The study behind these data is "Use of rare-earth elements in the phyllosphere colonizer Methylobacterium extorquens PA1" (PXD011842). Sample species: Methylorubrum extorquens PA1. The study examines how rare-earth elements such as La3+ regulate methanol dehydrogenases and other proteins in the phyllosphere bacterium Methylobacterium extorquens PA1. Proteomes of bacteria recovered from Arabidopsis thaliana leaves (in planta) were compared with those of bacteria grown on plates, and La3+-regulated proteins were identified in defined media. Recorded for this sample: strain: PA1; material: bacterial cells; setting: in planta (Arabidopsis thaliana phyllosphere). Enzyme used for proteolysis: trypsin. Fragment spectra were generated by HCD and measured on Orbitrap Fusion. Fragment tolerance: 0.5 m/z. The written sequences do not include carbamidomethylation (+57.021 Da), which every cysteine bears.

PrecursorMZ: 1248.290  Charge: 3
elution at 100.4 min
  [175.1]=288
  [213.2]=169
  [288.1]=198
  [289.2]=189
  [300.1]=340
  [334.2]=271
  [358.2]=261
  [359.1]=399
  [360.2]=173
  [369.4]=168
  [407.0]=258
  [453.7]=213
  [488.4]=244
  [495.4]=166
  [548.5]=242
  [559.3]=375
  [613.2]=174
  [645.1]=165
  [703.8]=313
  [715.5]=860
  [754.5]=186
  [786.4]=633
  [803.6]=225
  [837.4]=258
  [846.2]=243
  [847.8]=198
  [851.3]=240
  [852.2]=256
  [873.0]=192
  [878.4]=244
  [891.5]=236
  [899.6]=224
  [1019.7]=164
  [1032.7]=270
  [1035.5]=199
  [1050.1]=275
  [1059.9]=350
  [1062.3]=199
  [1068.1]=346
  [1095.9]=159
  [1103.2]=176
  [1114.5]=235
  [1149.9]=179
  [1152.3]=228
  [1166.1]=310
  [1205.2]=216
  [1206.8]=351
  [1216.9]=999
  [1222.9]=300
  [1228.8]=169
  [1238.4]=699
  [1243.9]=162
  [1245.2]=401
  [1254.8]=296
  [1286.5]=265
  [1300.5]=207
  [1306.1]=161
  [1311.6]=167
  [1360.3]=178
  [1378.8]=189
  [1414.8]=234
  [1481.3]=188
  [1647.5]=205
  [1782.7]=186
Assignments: [(175.1, "y1"), (288.1, "y2"), (359.1, "y3"), (488.4, "y4"), (559.3, "y5"), (715.5, "y7"), (358.2, "y7++"), (786.4, "y8"), (899.6, "y9"), (1114.5, "y12"), (1414.8, "y16"), (837.4, "y18++"), (453.7, "b9++"), (1035.5, "b21++"), (1306.1, "b27-H2O++"), (878.4, "a9")]
Candidate peptides: {"AHIEATGPEIFAQTGGAVDGFVCAAGTGGTLAGVAEALR": "good"}
Mods: only the fixed ones | Elemental formula: C162H256N46O54S | Explained intensity: 29% | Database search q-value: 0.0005 | Measured neutral mass: 3741.848 Da | Order taken from the database: A1-E9, I10-F21, V22-C23, A24-T27, G28-T30, G33-V34